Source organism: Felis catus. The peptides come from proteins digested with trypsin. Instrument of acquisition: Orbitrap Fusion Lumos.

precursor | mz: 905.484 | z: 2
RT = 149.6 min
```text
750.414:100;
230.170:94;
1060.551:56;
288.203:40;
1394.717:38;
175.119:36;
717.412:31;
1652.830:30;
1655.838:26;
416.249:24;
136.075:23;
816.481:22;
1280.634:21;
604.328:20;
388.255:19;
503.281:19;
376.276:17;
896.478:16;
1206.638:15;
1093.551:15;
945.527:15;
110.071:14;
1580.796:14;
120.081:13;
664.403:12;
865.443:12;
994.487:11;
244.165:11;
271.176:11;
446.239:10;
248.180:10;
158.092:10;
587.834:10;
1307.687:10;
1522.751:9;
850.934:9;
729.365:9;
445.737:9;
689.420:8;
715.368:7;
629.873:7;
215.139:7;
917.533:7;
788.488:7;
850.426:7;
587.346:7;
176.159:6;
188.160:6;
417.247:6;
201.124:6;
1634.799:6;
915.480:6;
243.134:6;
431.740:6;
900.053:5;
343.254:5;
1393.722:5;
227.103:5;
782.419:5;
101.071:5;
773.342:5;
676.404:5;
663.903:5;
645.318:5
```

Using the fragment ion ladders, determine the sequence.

With m/z 905.484 and charge 2+, the precursor has a neutral mass of 1808.953 Da.

The y series is read from the C-terminus and starts from water plus a proton (19.018):
y1 175.119: +156.101 = R
y2 288.203: +113.084 = L/I
y3 417.247: +129.044 = E
y5 587.346: +170.099 = a gap that could be A + V, or G + L/I
y6 750.414: +163.068 = Y
y7 865.443: +115.029 = D
y8 994.487: +129.044 = E
y9 1093.551: +99.064 = V
y10 1206.638: +113.087 = L/I
y11 1307.687: +101.049 = T
y12 1394.717: +87.030 = S
From the final y ion to the whole peptide (MH+): 415.24 = W with the terminal +229.16

b ladder as read from the N-terminus, with a proton (1.007) as the base:
b1 416.249: +415.242 = W with the terminal +229.16
b2 503.281: +87.032 = S
b3 604.328: +101.047 = T
b4 717.412: +113.084 = L/I
b5 816.481: +99.069 = V
b6 945.527: +129.046 = E
b7 1060.551: +115.024 = D
b9 1280.634: +220.083 = a gap that could be G + Y
b10 1393.722: +113.088 = L/I
b11 1522.751: +129.029 = E
Between the last b ion and the whole peptide (MH+ - H2O): 269.20 = a gap that could be L/I + R

Given the precursor mass, the b ion at 1280.634 and the y ion at 587.346 break bonds that are 57.01 apart: G

Spectrum assigned to (tmt)-WSTLVEDYGLELR (calc. 1808.951 Da). Caveat: nothing in these steps tells L from I.

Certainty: very high
Interpreted peaks:
175.119 → y(1) +R
288.203 → y(2) +L
417.247 → y(3) +E
587.346 → y(5) +GL
750.414 → y(6) +Y
865.443 → y(7) +D
994.487 → y(8) +E
1093.551 → y(9) +V
1206.638 → y(10) +L
1307.687 → y(11) +T
1394.717 → y(12) +S
416.249 → b(1) +(tmt)-W
503.281 → b(2) +S
604.328 → b(3) +T
717.412 → b(4) +L
816.481 → b(5) +V
945.527 → b(6) +E
1060.551 → b(7) +D
1280.634 → b(9) +YG
1393.722 → b(10) +L
1522.751 → b(11) +E
158.092 → y(1)-NH3
271.176 → y(2)-NH3
388.255 → a(1)
689.420 → a(4)
788.488 → a(5)
917.533 → a(6)
896.478 → prec-H2O++
215.139 → TL internal
243.134 → LE internal
136.075 → Y immonium
230.170 → cleaved tag